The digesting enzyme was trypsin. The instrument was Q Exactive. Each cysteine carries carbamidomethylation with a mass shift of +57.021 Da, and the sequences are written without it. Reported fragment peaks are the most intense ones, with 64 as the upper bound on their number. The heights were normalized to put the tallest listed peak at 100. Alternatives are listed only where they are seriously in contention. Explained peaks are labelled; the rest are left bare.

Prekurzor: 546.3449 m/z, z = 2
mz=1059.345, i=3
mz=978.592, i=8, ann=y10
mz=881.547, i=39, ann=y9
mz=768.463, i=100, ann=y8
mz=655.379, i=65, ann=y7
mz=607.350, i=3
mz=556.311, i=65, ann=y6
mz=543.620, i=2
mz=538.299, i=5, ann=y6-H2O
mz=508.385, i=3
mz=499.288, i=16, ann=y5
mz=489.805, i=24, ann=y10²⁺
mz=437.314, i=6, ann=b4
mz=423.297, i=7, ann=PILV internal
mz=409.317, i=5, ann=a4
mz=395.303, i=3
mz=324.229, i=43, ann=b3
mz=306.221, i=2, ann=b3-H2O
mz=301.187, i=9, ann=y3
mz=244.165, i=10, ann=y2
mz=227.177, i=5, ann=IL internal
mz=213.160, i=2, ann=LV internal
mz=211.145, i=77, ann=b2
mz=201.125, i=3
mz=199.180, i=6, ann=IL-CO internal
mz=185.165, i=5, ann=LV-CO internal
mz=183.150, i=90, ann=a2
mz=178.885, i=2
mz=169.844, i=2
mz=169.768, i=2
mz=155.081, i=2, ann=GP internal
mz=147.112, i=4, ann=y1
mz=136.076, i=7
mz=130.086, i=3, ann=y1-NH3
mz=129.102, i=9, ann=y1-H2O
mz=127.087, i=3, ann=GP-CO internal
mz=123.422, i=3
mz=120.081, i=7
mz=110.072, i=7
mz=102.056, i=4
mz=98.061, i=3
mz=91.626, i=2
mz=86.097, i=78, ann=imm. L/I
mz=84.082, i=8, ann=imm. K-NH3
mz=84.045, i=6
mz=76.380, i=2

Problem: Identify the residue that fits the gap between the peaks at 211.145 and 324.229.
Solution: Here the gap is 113.084, a match for leucine or isoleucine (L/I) with its residue mass of 113.084.

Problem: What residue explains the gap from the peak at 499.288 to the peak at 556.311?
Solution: They sit 57.023 apart, and that matches glycine (G) (residue mass 57.021).

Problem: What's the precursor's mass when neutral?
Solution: 1090.675 Da = 2 × (m/z − 1.00728).

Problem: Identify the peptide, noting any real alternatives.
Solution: {"LPILVGPTGPK": 0.99}